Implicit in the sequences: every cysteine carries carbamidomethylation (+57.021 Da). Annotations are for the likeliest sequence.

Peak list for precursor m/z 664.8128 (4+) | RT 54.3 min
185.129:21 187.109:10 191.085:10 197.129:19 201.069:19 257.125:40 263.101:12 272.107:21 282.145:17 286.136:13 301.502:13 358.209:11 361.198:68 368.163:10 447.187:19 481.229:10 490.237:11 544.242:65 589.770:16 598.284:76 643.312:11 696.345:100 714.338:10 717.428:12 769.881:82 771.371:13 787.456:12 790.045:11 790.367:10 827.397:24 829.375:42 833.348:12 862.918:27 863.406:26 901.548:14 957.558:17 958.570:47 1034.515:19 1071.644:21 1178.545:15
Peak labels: y2 +WR 361.198; y3 +E 490.237; y7 2+ 481.229; y9 2+ +PH 598.284; y11 2+ +PV 696.345; y12 2+ +F 769.881; y13 2+ +D 827.397; y14 2+ +A 862.918; b8 833.348; y9-NH3 1178.545; y9-NH3 2+ 589.770; b2-H2O 201.069; b3-H2O 272.107; a2 191.085; PV internal 197.129; FD internal 263.101; PPS internal 282.145; PSFD internal 447.187; PPSFD internal 544.242; PPSFDV internal 643.312
Assignment: MSAPPSFDVADFPVPHGREEEWR (confidence 0.90)
Formula: C119H170N32O36S
Precursor error: +1.7 ppm
Share of listed intensity explained: 63%
Bond coverage: 9 of 22
Neutral mass: 2655.222 Da
Order taken from the database: M1-D8, P13-V14, P15-H16, G17-E20, W22-R23

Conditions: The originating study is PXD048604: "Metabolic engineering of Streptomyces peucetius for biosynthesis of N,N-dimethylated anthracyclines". The sample derives from Streptomyces peucetius subsp. caesius. For digestion, trypsin was used. Instrument used: Q Exactive HF. Fragmentation used: HCD.